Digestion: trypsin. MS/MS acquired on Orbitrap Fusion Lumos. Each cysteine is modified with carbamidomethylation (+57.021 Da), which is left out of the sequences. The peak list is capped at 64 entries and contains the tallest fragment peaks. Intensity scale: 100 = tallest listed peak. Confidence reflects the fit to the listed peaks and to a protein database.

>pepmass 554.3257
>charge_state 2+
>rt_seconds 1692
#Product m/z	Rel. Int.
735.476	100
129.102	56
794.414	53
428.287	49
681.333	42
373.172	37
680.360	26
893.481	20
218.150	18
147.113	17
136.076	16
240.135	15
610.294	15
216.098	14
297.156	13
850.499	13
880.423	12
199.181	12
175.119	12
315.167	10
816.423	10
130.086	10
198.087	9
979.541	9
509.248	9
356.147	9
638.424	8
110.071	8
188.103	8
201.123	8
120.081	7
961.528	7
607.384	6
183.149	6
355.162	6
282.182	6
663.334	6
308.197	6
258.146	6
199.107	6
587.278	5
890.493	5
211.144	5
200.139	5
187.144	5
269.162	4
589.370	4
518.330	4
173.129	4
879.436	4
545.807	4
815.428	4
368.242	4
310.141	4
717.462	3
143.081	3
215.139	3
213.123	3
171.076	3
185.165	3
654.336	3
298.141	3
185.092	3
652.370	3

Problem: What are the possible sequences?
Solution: KEDPPIPLAK [99%]

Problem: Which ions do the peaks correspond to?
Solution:
y1-H2O: 129.102
y1-NH3: 130.086
y1: 147.113
PI-CO internal: 183.149
y2-H2O: 200.139
y2-NH3: 201.123
PI internal: 211.144
y2: 218.150
b2-H2O: 240.135
b2: 258.146
PLA internal: 282.182
PPI internal: 308.197
DPP internal: 310.141
b3-H2O: 355.162
b3-NH3: 356.147
y7^2: 368.242
b3: 373.172
y4: 428.287
PPIPL internal: 518.330
precursor-NH3^2: 545.807
PPIPLA internal: 589.370
y6: 638.424
a6: 652.370
b6-NH3: 663.334
b6: 680.360
y7: 735.476
y8: 850.499
b8: 890.493
b9: 961.528
y9: 979.541

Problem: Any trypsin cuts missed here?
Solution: Cleavage did not occur after K1; the total is 1.

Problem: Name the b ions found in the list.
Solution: b2, b3, b6, b8 and b9.

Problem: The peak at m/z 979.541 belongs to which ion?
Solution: mz=979.541; ion=y9; description=the last 9 residues (EDPPIPLAK), charge 1+